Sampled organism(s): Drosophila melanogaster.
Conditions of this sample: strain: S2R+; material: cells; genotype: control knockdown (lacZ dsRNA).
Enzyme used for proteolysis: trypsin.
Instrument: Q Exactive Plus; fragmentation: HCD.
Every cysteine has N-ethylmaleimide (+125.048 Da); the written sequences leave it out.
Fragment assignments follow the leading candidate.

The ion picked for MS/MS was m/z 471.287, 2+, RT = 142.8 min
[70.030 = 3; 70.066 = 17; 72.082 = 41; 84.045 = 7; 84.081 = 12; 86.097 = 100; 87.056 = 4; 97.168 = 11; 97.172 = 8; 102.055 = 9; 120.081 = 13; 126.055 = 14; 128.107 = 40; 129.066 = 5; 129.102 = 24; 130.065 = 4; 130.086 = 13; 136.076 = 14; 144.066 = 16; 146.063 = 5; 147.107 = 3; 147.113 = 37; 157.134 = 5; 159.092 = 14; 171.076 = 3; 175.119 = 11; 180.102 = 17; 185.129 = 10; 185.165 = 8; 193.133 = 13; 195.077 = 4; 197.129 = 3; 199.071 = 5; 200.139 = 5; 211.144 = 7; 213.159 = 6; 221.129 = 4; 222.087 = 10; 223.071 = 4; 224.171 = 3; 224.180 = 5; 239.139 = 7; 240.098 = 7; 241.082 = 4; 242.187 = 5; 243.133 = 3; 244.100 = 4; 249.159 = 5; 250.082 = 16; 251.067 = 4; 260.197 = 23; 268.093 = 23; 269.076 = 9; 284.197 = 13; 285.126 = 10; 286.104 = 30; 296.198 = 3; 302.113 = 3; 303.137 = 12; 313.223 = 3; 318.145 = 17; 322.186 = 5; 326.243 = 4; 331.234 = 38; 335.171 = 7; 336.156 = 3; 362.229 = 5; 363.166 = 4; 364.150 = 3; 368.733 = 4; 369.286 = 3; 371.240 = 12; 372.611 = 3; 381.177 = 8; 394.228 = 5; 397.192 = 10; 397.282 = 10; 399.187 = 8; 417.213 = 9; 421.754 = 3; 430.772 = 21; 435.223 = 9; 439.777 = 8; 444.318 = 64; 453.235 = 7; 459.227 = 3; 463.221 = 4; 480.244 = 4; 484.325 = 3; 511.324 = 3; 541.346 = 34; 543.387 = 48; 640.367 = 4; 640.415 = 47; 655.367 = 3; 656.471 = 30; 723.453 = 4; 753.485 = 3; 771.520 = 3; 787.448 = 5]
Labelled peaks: 72.082 imm(V); 84.045 imm(E-H2O); 84.081 imm(K-NH3); 86.097 imm(L/I); 87.056 imm(N); 102.055 imm(E); 129.102 y(1)-H2O; 130.086 y(1)-NH3; 144.066 a(1); 147.113 y(1); 157.134 int(IA-CO); 185.129 int(IA); 185.165 int(LV-CO); 213.159 int(LV); 242.187 y(2)-H2O; 260.197 y(2); 268.093 b(2)-H2O; 269.076 b(2)-NH3; 284.197 int(VIA); 286.104 b(2); 313.223 y(3)-H2O; 326.243 int(LVI); 331.234 y(3); 381.177 b(3)-H2O; 397.282 int(LVIA); 399.187 b(3); 444.318 y(4); 480.244 b(4)-H2O; 543.387 y(5); 656.471 y(6); 753.485 y(7)-NH3
Interpretation: [+42.0106]-ENLVIALK (very likely)
Elemental formula: C43H76N10O13; Calculated mass: 940.5593 Da; Explained intensity: 52%; Cleavages seen: 6 of 7; Protein match: Acetyl-CoA carboxylase, isoform A (Acc, A1Z784); Location: 709-716; Protein's organism: Drosophila melanogaster; Residues the ladder does not order: E1-N2